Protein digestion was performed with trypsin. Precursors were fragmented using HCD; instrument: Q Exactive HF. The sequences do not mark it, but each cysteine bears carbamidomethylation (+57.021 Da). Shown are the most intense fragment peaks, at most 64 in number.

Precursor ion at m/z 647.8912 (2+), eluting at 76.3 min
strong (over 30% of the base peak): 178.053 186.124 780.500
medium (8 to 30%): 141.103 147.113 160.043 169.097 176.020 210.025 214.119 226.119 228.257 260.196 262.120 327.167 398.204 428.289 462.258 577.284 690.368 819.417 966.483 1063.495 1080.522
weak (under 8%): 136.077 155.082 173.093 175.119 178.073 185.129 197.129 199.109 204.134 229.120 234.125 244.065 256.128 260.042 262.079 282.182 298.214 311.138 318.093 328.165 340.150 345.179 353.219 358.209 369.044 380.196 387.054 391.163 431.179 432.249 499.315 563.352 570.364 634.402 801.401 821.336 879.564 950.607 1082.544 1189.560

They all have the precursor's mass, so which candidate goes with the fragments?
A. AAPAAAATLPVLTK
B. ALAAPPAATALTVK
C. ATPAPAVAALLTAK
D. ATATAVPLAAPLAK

Choice D (ATATAVPLAAPLAK). How many b and y ions match? 1 for A, 2 for B, 2 for C and 8 for D.

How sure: 0.99
Identified fragments:
147.11 → y1
155.08 → b2-18
173.09 → b2
226.12 → b3-18
282.18 → internal-PLA
327.17 → b4-18
345.18 → b4
353.22 → internal-PLAA
398.20 → b5-18
428.29 → y4
570.36 → y6
780.50 → y8
879.56 → y9
950.61 → y10